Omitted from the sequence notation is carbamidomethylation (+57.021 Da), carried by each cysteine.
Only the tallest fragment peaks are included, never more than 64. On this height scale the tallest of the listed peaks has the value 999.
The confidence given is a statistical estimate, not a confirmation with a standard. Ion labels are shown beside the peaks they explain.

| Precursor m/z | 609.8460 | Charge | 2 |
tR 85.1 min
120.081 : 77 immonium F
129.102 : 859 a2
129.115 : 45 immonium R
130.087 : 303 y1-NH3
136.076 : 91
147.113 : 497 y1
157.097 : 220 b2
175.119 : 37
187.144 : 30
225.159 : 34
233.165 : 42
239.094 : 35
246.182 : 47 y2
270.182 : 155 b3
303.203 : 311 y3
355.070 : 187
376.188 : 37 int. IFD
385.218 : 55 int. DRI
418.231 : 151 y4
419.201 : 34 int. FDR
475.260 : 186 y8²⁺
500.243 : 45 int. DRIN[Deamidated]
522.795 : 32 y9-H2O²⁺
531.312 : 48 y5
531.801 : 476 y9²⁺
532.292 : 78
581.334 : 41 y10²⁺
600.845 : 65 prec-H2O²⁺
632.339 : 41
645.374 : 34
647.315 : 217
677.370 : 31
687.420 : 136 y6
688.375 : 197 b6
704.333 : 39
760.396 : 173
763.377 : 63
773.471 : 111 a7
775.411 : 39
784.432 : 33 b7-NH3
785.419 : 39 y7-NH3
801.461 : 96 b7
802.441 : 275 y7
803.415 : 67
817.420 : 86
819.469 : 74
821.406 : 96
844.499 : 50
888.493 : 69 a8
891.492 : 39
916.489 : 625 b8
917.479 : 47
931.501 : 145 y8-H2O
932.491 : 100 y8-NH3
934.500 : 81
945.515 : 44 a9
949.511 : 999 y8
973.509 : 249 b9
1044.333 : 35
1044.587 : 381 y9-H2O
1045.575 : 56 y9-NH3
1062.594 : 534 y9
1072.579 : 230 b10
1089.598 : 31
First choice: GVIFDRIN[Deamidated]GVK (99%)
Chemical formula: C55H91N15O16; Precursor mass error: +0.5 ppm; Matched intensity: 82%; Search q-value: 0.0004; Protein: Prohibitin-1 (PHB1, P40961); Protein positions: 38-48; Species: Saccharomyces cerevisiae; Measured neutral mass: 1217.677 Da; Order not fixed by the main ion series: none

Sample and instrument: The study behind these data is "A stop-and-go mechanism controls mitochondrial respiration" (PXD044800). Sampled organism(s): Saccharomyces cerevisiae. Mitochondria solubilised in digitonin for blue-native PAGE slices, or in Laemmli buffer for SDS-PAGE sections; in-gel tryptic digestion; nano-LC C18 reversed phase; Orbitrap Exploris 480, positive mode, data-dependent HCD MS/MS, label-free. Recorded for this sample: material: mitochondria. The peptides result from digestion with trypsin. The instrument used was Orbitrap Exploris 480.